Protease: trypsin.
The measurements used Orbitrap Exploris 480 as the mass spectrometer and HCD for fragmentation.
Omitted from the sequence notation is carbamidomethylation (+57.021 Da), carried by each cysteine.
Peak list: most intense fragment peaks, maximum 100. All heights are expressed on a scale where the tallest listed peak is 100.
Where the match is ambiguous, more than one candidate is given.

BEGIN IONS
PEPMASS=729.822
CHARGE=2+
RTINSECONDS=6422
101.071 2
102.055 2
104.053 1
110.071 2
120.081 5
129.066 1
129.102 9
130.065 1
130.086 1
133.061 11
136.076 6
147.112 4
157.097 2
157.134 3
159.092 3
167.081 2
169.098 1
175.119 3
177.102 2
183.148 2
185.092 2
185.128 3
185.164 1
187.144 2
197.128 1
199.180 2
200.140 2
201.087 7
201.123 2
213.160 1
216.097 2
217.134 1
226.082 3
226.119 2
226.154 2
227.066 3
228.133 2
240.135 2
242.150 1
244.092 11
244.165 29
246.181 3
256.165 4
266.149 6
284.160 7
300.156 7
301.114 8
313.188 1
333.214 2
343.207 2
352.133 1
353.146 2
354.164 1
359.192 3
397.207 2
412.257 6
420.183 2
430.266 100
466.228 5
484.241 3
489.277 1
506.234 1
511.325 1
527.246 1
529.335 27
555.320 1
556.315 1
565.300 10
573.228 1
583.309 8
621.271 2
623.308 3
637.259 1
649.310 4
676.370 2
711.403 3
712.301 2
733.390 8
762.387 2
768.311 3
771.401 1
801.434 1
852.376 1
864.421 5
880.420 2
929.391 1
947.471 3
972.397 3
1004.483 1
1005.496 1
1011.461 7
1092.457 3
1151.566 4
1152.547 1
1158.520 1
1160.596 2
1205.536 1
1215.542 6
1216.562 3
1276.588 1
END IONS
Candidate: DQGFM[Oxidation]MGFGIDPK (confidence 55%) or DQGFMM[Oxidation]GFGIDPK (confidence 40%)
Matched peaks for the first candidate:
mz,ion
147.112,y1 +K
244.165,y2 +P
359.192,y3 +D
676.370,y6 +FGI
733.390,y7 +G
864.421,y8 +M
1011.461,y9 +M[Oxidation]
506.234,y9 2+
1158.520,y10 +F
1215.542,y11 +G
244.092,b2 +DQ
301.114,b3 +G
129.102,y1-H2O
130.086,y1-NH3
226.154,y2-H2O
226.082,b2-H2O
227.066,b2-NH3
216.097,a2
352.133,internal GFM[Oxidation]
101.071,Q immonium
104.053,M immonium
120.081,F immonium